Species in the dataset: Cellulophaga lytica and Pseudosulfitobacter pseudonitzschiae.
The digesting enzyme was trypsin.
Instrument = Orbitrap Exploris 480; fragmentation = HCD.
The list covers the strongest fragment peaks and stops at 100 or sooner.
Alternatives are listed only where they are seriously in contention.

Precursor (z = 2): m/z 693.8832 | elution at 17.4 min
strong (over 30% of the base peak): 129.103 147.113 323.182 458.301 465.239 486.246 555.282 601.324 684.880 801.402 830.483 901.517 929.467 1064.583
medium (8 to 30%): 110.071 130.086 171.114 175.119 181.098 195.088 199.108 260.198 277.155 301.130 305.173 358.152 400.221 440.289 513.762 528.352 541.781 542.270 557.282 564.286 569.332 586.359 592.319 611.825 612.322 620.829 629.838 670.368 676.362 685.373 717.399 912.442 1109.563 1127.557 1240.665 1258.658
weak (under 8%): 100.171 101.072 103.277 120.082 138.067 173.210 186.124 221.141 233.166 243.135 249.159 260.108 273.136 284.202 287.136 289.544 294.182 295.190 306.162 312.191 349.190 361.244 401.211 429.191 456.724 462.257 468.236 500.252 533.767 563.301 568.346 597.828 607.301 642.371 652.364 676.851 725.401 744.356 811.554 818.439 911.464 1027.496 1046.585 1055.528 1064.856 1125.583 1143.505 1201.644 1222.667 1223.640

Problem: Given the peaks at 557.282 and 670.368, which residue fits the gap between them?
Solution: The spacing of 113.086 matches leucine or isoleucine (L/I), whose residue mass is 113.084.

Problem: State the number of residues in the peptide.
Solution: 12 residues in total.

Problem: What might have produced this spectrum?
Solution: KGHYALMQPTIK
ID confidence: very strong, 99%

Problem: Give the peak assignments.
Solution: 101.072: imm. Q | 110.071: imm. H | 129.103: y1-H2O | 130.086: y1-NH3 | 147.113: y1 | 171.114: int PT-CO | 181.098: int PT-H2O | 186.124: b2 | 195.088: int GH | 199.108: int PT | 260.108: int MQ | 260.198: y2 | 273.136: int HY-CO | 294.182: int PTI-H2O | 295.190: a3 | 301.130: int HY | 305.173: b3-H2O | 306.162: b3-NH3 | 312.191: int PTI | 323.182: b3 | 358.152: int GHY | 361.244: y3 | 401.211: b7++ | 429.191: int GHYA | 440.289: y4-H2O | 456.724: b8-NH3++ | 458.301: y4 | 465.239: b8++ | 468.236: b4-H2O | 486.246: b4 | 513.762: b9++ | 555.282: b10-H2O++ | 557.282: b5 | 564.286: b10++ | 568.346: y5-H2O | 569.332: y5-NH3 | 586.359: y5 | 592.319: y10-H2O++ | 601.324: y10++ | 611.825: b11-H2O++ | 612.322: b11-NH3++ | 620.829: b11++ | 629.838: y11++ | 642.371: a6 | 652.364: b6-H2O | 670.368: b6 | 684.880: prec-H2O++ | 685.373: prec-NH3++ | 717.399: y6 | 801.402: b7 | 830.483: y7 | 901.517: y8 | 911.464: b8-H2O | 912.442: b8-NH3 | 929.467: b8 | 1046.585: y9-H2O | 1064.583: y9 | 1109.563: b10-H2O | 1127.557: b10 | 1201.644: y10 | 1223.640: b11-NH3 | 1240.665: b11 | 1258.658: y11

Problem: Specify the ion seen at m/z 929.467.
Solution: The annotation at m/z 929.467 is b8, which stands for the first 8 residues (KGHYALMQ), charge 1+.